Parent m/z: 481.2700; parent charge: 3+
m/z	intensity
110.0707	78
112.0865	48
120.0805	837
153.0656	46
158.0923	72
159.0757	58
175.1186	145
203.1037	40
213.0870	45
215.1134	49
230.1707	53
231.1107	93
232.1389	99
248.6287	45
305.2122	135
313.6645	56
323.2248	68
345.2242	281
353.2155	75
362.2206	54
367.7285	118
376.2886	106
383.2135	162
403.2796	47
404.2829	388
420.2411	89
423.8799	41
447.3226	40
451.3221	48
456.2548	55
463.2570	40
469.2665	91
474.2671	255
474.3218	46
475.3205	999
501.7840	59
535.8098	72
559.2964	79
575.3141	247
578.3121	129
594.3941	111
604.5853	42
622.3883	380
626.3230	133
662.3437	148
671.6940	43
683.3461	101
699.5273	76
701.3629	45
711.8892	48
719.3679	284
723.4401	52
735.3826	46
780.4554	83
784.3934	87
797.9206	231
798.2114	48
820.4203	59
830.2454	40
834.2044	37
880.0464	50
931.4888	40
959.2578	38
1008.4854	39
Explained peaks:
y1: 175.12
y2: 232.14
y3: 345.22
y4: 474.27
y5: 575.31
y6: 662.34
y7: 719.37
y8: 820.42
b1: 404.28
b2: 475.32
b3: 622.39
b4: 723.44
b5: 780.46
y1-NH3: 158.09
y2-NH3: 215.11
y4-H2O: 456.25
y7-H2O: 701.36
a1: 376.29
a2: 447.32
a3: 594.39
internal-TG: 159.08
R-NH3 immonium: 112.09
F immonium: 120.08
cleaved tag: 305.21
Match: [TMTpro]-VAFTGSTEIGR
Probability: 99%
Modified residues: a TMTpro tag on the N-terminus | Molecular formula: C57[13C]7H105N15[15N]2O20 | Theoretical neutral mass: 1440.7897 Da | Mass error: -1.1 ppm | Share of listed intensity explained: 64% | Bonds covered: 10 of 10 | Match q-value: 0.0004 | Protein: Aldehyde dehydrogenase, mitochondrial (ALDH2, P05091) | Location: 258-268 | Taxon: Homo sapiens | Precursor neutral mass: 1440.788 Da

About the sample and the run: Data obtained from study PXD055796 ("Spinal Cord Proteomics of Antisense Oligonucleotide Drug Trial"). The specimen is from Homo sapiens. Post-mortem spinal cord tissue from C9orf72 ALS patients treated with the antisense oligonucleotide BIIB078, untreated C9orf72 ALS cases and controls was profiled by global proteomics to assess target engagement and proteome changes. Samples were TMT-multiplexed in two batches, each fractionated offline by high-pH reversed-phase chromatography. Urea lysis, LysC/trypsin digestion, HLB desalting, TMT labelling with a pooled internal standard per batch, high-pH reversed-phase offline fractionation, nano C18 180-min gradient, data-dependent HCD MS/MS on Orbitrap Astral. Recorded for this sample: run type: fraction series; material: spinal cord tissue; extract: high-pH reversed-phase peptide fraction; fraction: 86. The digesting enzyme was trypsin. MS/MS on Orbitrap Astral, fragmentation by HCD.